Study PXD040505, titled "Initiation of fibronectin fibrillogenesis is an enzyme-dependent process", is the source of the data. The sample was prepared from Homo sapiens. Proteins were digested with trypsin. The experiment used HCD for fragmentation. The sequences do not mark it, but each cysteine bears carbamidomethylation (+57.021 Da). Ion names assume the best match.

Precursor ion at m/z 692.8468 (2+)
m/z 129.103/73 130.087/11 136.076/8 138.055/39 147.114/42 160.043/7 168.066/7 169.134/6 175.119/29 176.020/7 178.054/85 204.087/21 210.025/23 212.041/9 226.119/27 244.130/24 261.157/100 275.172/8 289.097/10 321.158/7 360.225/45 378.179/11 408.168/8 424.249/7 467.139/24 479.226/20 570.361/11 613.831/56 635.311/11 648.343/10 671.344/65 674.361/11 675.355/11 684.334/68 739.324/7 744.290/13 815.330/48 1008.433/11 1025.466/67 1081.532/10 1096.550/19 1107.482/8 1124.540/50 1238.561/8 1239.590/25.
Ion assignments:
y2: 261.157
y1-H2O: 129.103
prec-NH3 2+: 684.334
b9: 1025.466
y11 2+: 613.831
b10: 1124.540
b7: 815.330
y3: 360.225
y1: 147.114
y2-NH3: 244.130
b6: 744.290
y1-NH3: 130.087
y5: 570.361
b9-NH3: 1008.433
b7 2+: 408.168
Candidate: [Carbamyl]-DGQERDAPIVNK
Estimated confidence: moderate, 75%
Observed mass: 1383.679 Da